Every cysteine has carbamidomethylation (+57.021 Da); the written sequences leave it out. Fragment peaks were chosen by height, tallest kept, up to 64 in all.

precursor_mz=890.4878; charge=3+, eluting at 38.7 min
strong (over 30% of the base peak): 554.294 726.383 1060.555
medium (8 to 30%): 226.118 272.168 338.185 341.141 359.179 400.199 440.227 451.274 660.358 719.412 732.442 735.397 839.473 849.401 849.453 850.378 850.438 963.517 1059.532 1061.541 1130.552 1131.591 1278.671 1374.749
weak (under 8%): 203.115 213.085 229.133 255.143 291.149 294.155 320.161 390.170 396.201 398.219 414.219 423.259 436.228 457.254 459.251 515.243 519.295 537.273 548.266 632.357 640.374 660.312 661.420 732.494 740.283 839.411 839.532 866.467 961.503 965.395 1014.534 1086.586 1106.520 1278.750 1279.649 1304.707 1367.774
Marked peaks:
y4	457.254
y4++	229.133
y5 +P	554.294
y7 +TA	726.383
y8 +L	839.473
y12	1278.671
y21++	1061.541
b3 +SLH	338.185
b4 +I	451.274
b6 +PI	661.420
b7 +A	732.442
b13	1304.707
b17++	866.467
y4-NH3	440.227
y5-NH3	537.273
b3-H2O	320.161
b19-H2O++	963.517
b20-NH3++	1014.534
internal-PQ	226.118
internal-PQD	341.141
Top candidate: SLHIPIAPSVAFASPQDVLTAPPQGR (0.90)
Modifications: none
Elemental formula: C121H193N33O35
Calculated mass: 2668.4337 Da
Error: +3.0 ppm
Share of listed intensity explained: 48%
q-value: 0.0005
Species: Corchorus olitorius
Observed mass: 2668.442 Da

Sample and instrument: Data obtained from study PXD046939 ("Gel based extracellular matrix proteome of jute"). The sample was obtained from Corchorus olitorius. Sample details: strain: O-4; material: seedling. Cleaved with trypsin. For these measurements the instrument was TripleTOF 6600.